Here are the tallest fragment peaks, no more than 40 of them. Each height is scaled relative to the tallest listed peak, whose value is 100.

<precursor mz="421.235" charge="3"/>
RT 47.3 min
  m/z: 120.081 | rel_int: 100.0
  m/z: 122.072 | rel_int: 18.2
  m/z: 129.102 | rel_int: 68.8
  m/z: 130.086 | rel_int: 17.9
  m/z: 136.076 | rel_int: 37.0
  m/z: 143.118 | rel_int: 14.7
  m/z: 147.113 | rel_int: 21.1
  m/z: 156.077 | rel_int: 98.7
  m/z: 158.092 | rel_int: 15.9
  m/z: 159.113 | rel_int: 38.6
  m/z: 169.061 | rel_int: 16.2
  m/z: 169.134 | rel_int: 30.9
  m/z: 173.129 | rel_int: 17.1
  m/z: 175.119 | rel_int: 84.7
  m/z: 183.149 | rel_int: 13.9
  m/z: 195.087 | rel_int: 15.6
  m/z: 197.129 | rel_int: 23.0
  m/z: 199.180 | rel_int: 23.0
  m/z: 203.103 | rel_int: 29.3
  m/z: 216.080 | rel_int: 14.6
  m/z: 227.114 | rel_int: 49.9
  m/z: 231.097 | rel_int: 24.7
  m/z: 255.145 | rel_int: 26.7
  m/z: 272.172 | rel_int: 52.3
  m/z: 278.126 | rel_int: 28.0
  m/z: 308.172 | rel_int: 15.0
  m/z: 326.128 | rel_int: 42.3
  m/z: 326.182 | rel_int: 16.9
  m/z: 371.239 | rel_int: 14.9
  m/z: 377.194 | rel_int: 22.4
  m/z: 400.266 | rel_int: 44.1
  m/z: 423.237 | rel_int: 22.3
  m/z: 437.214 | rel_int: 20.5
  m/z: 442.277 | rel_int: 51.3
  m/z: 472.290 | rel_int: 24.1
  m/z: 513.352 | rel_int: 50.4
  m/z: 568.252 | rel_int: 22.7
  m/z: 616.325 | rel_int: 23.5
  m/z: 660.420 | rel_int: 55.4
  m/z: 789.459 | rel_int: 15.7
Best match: QGSVTEFLKPR - 0.99
Modifications: none | Theoretical neutral mass: 1260.6826 Da | Matched intensity: 35% | Bond coverage: 6 of 10 | Protein: DNA-directed RNA polymerase subunit alpha (rpoA, B4F1K9) | Protein positions: 2-12 | Taxon: Proteus mirabilis | Precursor neutral mass: 1260.683 Da | Order not shown by the fragments: Q1-T5
Ions assigned: 120.081 immonium F; 158.092 a2; 169.061 b2-NH3; 175.119 y1; 255.145 y2-NH3; 272.172 y2; 400.266 y3; 513.352 y4; 660.420 y5; 789.459 y6

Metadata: Organisms in this study: Candida albicans and Proteus mirabilis HI4320. Pellets were bead-beaten in SDS lysis buffer; supernatants were concentrated on C4 SPE. Proteins were reduced, alkylated, acetone-precipitated and digested with trypsin/LysC. Nano-LC on a 50 cm C18 column, positive ESI, Q Exactive HF data-dependent Top15 HCD, label-free. The enzyme used for digestion was trypsin. Data were collected on Q Exactive HF.